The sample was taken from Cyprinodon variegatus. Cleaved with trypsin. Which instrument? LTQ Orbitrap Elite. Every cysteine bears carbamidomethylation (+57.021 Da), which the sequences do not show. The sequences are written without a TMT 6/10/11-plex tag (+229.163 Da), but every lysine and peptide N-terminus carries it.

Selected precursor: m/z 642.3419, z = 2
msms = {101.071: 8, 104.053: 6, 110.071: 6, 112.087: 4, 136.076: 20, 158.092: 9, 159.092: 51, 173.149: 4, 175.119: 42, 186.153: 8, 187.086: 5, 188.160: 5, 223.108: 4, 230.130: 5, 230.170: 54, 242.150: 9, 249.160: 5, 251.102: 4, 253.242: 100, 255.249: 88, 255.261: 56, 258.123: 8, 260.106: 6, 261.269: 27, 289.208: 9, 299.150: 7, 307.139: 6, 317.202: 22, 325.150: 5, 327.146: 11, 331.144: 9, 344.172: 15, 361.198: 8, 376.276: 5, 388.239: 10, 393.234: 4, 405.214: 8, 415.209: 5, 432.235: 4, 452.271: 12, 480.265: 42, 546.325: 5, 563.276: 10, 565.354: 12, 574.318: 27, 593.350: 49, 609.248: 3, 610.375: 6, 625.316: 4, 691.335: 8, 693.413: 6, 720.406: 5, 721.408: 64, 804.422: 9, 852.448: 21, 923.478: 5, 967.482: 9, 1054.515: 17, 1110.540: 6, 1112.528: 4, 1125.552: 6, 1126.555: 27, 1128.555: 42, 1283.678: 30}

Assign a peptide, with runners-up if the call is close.
SYIQMAWR (very strong, 99%)

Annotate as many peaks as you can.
{"101.07": "immonium Q", "104.05": "immonium M", "112.09": "immonium R-NH3", "136.08": "immonium Y", "158.09": "y1-NH3", "159.09": "immonium W", "175.12": "y1", "230.17": "whole tag", "289.21": "a1", "317.20": "b1", "331.14": "internal QMA", "344.17": "y2-NH3", "361.20": "y2", "405.21": "internal YIQ", "415.21": "y3-NH3", "432.24": "y3", "452.27": "a2", "480.27": "b2", "563.28": "y4", "565.35": "a3", "593.35": "b3", "691.34": "y5", "693.41": "a4", "721.41": "b4", "804.42": "y6", "852.45": "b5", "923.48": "b6", "967.48": "y7", "1283.68": "precursor"}

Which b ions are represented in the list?
b1, b2, b3, b4, b5 and b6.

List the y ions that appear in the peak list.
y1, y2, y3, y4, y5, y6 and y7.

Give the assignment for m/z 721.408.
Ion: b4. m/z: 721.408. Corresponds to the first 4 residues (SYIQ), charge 1+.

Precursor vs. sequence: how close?
From the calculated m/z, 642.3420, an error of -0.2 ppm follows.